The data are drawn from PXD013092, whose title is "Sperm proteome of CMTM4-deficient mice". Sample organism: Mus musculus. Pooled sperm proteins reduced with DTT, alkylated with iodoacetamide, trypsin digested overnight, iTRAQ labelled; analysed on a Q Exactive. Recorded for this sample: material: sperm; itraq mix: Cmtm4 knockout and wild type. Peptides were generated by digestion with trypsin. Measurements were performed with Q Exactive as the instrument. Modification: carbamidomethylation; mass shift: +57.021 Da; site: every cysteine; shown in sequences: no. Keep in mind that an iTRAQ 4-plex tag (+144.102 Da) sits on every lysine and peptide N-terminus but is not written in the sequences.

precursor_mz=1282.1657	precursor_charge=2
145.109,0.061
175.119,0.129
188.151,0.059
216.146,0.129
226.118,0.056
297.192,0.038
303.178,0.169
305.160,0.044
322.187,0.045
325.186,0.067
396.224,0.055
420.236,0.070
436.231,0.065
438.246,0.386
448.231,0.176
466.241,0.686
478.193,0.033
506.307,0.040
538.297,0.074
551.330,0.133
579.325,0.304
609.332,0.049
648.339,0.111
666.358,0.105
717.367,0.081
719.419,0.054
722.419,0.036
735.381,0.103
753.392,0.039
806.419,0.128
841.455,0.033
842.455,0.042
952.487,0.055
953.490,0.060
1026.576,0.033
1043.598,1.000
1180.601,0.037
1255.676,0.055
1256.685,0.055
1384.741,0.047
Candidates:
  ASYISSAQLDQPDPGAVAAAAIFR	0.99
Modifications: only the fixed ones; Formula: C111[13C]3H179N30[15N]O36; Precursor error: -1.2 ppm; Share of listed intensity explained: 86%; Cleavages seen: 14 of 23; Source protein: Triokinase/FMN cyclase (Tkfc, Q8VC30); Position in protein: 544-567; Protein's organism: Mus musculus; Order not fixed by the main ion series: A7-Q8, L9-D10, P12-D13, P14-V17, A21-I22
Peak labels: y11 at 1043.60 | b3 at 466.24 | a3 at 438.25 | b4 at 579.33 | b3-H2O at 448.23 | b2 at 303.18 | a4 at 551.33 | b1 at 216.15 | y1 at 175.12 | y16^2 at 806.42 | b5 at 666.36 | b6-H2O at 735.38 | PGAV internal at 325.19 | intact tag at 145.11 | b8 M+1 at 953.49 | a1 at 188.15 | QP internal at 226.12 | y13 M+1 at 1256.69 | b8 at 952.49 | PGAVA internal at 396.22 | y13 at 1255.68 | y7 at 719.42 | y2 at 322.19 | y2-NH3 at 305.16 | y4 at 506.31 | b6 at 753.39 | b10 at 1180.60 | y11-NH3 at 1026.58